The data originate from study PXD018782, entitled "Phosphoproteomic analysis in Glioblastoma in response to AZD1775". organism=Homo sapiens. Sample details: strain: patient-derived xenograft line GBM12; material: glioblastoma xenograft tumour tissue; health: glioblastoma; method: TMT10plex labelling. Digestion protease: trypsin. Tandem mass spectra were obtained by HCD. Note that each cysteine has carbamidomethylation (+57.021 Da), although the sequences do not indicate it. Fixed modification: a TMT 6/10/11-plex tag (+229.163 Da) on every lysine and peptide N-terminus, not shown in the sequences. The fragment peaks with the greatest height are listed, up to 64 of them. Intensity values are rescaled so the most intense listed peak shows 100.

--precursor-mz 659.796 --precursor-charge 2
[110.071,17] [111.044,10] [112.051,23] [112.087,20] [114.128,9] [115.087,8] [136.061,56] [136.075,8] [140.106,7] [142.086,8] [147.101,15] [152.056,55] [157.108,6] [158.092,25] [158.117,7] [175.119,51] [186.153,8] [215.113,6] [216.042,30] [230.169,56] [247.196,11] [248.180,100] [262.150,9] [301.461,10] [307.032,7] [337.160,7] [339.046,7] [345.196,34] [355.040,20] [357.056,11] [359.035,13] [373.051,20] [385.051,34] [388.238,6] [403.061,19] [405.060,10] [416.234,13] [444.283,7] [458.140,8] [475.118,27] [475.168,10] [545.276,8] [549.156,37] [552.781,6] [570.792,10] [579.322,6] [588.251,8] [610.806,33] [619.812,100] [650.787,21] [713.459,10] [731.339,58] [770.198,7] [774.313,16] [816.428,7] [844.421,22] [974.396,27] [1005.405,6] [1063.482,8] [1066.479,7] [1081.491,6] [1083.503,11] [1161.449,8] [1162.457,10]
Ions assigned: 175.119 y1, 475.168 y3, 588.251 y4, 774.313 y6, 974.396 y8, 345.196 b1, 416.234 b2, 545.276 b3, 731.339 b5, 844.421 b6, 157.108 y1-H2O, 158.092 y1-NH3, 215.113 y2-NH3, 458.140 y3-NH3, 388.238 a2, 816.428 a6, 610.806 p-H3PO4++, 650.787 p-H2O++, 112.087 imm. R-NH3, 136.075 imm. Y, 216.042 imm. Y(ph), 230.169 cleaved tag
Peptide: DAEDAIY[Phospho]GR
Probability: 99%
Mods: phosphorylation on Y7
Chemical formula: C50[13C]4H85N13[15N]O22P
Share of listed intensity explained: 38%
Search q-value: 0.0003
Protein match: Serine/arginine-rich splicing factor 9 (SRSF9, Q13242)
Organism: Homo sapiens
Measured neutral mass: 1317.577 Da
Residues whose order the peaks leave open: D4-A5, Y7-G8